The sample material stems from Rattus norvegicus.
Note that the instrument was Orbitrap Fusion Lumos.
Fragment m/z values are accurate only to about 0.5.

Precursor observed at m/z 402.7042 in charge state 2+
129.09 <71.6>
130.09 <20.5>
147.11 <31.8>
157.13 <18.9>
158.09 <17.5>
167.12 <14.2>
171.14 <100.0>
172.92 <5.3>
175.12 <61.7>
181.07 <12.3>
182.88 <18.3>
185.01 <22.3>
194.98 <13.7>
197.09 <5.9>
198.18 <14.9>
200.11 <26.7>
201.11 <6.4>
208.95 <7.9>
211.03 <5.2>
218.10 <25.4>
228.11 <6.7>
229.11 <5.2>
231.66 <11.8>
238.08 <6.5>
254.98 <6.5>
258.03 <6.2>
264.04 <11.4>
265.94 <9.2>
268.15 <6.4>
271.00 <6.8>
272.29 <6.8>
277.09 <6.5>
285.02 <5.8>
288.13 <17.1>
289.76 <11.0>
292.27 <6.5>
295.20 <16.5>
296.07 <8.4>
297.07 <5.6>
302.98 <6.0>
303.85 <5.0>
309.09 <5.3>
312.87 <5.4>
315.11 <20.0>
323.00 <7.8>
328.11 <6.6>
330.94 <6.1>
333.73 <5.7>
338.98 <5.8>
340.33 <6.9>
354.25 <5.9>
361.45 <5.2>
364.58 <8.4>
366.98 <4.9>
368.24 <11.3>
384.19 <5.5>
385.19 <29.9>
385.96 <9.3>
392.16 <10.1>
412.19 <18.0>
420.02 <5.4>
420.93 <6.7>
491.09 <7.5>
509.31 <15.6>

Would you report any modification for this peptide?
Yes, the peptide bears phosphorylation on S2.

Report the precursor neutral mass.
From (m/z − 1.00728) × 2 we get 803.394 Da.

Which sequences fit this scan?
  KS[+79.9663]PPPAK 99%

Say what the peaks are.
129.09 (y1-H2O); 147.11 (y1); 198.18 (b2-H3PO4); 200.11 (y2-H2O); 218.10 (y2); 268.15 (a2); 295.20 (b3-H3PO4); 296.07 (b2); 315.11 (y3); 392.16 (b4-H3PO4); 412.19 (y4); 509.31 (y5)